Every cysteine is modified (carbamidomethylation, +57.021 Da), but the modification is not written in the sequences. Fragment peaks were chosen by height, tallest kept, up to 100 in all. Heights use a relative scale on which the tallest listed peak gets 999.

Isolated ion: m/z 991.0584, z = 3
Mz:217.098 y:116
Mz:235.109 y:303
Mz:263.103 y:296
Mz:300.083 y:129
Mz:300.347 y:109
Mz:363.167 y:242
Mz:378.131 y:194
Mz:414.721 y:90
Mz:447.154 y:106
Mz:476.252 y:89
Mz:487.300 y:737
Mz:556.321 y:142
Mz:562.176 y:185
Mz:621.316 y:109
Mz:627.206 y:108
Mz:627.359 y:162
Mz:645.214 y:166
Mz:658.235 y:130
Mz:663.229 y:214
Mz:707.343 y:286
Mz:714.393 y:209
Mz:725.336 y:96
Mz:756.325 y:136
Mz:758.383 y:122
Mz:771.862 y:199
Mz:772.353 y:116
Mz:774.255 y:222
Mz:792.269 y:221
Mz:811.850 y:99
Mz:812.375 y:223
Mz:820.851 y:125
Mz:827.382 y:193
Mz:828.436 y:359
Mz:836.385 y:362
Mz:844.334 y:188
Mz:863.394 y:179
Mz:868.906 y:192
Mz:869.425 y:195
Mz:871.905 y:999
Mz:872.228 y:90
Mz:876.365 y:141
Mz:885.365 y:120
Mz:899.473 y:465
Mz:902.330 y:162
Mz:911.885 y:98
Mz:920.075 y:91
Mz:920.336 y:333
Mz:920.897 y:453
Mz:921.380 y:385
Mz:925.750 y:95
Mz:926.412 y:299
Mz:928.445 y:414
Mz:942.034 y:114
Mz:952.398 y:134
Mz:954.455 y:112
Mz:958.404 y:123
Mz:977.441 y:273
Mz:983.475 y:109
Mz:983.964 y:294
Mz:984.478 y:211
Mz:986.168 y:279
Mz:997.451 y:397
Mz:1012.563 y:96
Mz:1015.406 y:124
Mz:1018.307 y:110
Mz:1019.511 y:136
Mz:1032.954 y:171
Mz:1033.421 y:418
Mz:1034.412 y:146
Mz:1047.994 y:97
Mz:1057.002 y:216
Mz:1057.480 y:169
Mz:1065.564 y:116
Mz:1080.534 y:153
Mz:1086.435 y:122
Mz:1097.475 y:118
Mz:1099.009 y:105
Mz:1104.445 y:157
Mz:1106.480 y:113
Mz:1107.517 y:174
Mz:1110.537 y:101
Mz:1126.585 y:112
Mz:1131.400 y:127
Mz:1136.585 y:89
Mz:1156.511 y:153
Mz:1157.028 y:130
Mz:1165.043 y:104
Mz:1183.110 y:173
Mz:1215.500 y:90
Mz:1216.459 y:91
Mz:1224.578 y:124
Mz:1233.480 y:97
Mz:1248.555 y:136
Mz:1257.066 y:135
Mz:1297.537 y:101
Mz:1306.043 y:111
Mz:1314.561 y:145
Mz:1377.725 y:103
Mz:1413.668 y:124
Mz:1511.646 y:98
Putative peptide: FDDS(+79.97)DTEQIAEEGDDNLANSAS(+79.97)PSKR (98%)
Modified residues: phosphorylation on S4 and phosphorylation on S22
Monoisotopic mass: 2970.1441 Da
Precursor error: +3.1 ppm
Matched intensity: 65%
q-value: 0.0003
Protein: 1-phosphatidylinositol 3-phosphate 5-kinase (PIKFYVE, Q9Y2I7)
Order taken from the database: S4-D5, T6-Q8, G13-D15, A21-S22, P23-R26
Fragment assignments: y17-H3PO4++ (871.905), y4+ (487.300), y9-H3PO4+ (899.473), y17++ (920.897), b9-H3PO4+ (1033.421), y18-H3PO4++ (928.445), y9+ (997.451), y16-H3PO4++ (836.385), y8-H3PO4+ (828.436), b8-H3PO4+ (920.336), a2+ (235.109), y8+ (926.412), b2+ (263.103), y14-H3PO4++ (707.343), y18++ (977.441), y6++ (363.167), y7+ (812.375), b7-H3PO4+ (792.269), y20-H3PO4++ (1057.002), b6-H3PO4+ (663.229), y7-H3PO4+ (714.393), y15-H3PO4++ (771.862), b3+ (378.131), b5-H3PO4+ (562.176), y21-H3PO4++ (1107.517), y19-NH3++ (1032.954), y6-H3PO4+ (627.359), b10-H3PO4+ (1104.445), y21++ (1156.511), y5-H3PO4+ (556.321), y16-H2O++ (876.365), y14++ (756.325), b9+ (1131.400), y15++ (820.851), y14-H3PO4+ (1413.668), y11+ (1224.578), precursor-H3PO4+++ (958.404), y16++ (885.365), y20-NH3++ (1097.475), y25+++ (942.034), y11-H3PO4+ (1126.585), y24-H3PO4++ (1306.043), b8+ (1018.307), y12-H3PO4++ (621.316), b4-H3PO4+ (447.154), y22-H3PO4++ (1165.043), y23++ (1297.537), y10+ (1110.537), y15-H2O++ (811.850), y17-H2O++ (911.885), y14+ (1511.646), b11-H3PO4+ (1233.480), y10-H3PO4+ (1012.563), y6+ (725.336), y8-H3PO4++ (414.721), b7-H2O+ (872.228)

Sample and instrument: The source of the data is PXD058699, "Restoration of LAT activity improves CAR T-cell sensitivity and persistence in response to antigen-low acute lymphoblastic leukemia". Sampled organism(s): Homo sapiens. Experimental condition: strain: Jurkat (CD22BBz CAR clone) co-incubated with NALM6; material: cells; time: 15 min co-incubation; extract: phosphopeptides (TiO2 and Fe-NTA enrichment); fraction: high pH fraction 6. The peptides result from digestion with trypsin. Data were collected with HCD fragmentation on Q Exactive HF-X.